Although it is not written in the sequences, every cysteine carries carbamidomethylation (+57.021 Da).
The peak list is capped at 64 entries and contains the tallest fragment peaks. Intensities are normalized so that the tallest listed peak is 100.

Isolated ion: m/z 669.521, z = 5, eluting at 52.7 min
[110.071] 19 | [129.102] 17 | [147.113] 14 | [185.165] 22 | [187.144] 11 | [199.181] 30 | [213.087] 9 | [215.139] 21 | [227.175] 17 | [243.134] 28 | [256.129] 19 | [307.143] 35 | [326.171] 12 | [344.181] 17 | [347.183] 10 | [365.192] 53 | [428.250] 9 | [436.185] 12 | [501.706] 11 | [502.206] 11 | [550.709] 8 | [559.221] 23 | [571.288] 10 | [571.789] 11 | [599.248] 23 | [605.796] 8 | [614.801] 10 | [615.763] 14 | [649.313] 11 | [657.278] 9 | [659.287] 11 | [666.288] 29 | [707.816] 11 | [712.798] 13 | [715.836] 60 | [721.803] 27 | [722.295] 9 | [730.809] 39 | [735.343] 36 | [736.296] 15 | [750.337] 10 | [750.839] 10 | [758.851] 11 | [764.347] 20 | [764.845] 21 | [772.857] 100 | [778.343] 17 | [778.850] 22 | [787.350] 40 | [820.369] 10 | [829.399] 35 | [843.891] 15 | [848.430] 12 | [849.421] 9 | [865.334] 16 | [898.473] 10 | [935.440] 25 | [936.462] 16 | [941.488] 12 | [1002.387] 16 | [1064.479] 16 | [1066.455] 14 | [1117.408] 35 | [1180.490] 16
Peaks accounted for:
b14++	772.857
b13++	715.836
b3	365.192
y12++	787.350
y11++	730.809
b15++	829.399
y2	307.143
internal II-CO	199.181
y10++	666.288
internal IE	243.134
y11-H2O++	721.803
y4	599.248
y8++	559.221
y12-H2O++ iso1	778.850
b14-NH3++ iso1	764.845
internal TL	215.139
b14-NH3++	764.347
imm. H	110.071
y1-H2O	129.102
y12-H2O++	778.343
internal II	227.175
internal IET	344.181
y13++	843.891
y9++	615.763
y1	147.113
internal IET-H2O	326.171
y3	436.185
b12-H2O++	649.313
internal TL-CO	187.144
b10++ iso1	571.789
y7++ iso1	502.206
y7++	501.706
b11++	614.801
b10++	571.288
b3-H2O	347.183
y10-H2O++	657.278
y11-NH3++	722.295
b11-H2O++	605.796
y8-NH3++	550.709
Interpretation: LNHPVTHVDQSSDNIIIETLN[Deamidated]HEHYECK, 99%
Matched intensity: 70% | From protein: Amine oxidase [flavin-containing] A (MAOA, P21397) | Protein positions: 240-267 | Protein's organism: Homo sapiens | Stretches of unproven order: L1-H3, P4-Q10, S12-D13, H22-H24

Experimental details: Material from Homo sapiens was analysed. Conditions of this sample: clinical group: histologically normal; time: adult; material: ovary; extract: basic reversed-phase peptide fractionation; method: basic reversed-phase fractionation, LTQ Orbitrap Elite; fraction: 01. The proteins had been digested by trypsin. The fragments were produced by HCD.